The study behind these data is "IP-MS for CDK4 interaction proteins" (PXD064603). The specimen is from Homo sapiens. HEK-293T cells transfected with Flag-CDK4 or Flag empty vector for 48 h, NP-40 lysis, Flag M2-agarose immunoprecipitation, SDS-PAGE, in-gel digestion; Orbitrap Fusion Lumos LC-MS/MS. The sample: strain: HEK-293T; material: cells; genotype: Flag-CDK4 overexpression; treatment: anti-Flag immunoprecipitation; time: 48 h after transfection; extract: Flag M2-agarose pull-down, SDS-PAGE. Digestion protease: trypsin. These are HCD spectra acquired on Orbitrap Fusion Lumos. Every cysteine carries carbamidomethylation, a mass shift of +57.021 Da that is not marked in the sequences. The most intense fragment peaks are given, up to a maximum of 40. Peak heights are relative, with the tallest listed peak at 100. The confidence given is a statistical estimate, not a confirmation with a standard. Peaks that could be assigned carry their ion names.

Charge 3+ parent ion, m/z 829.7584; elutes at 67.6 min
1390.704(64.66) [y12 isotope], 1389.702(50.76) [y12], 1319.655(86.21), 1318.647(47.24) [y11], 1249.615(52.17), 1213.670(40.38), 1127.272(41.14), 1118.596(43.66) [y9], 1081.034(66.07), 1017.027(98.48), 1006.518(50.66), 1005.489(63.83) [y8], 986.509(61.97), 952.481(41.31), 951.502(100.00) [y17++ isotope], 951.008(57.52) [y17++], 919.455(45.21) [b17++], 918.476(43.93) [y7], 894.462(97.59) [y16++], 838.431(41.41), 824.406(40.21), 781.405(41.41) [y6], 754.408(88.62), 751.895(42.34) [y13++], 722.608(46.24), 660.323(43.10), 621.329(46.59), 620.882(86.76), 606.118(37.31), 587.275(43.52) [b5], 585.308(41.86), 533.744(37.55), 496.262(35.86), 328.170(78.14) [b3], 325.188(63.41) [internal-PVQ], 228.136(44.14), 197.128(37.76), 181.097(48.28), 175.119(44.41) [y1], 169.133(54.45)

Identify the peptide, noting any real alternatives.
1. MPVQMIGDILAAELSHMQAYIR (0.99)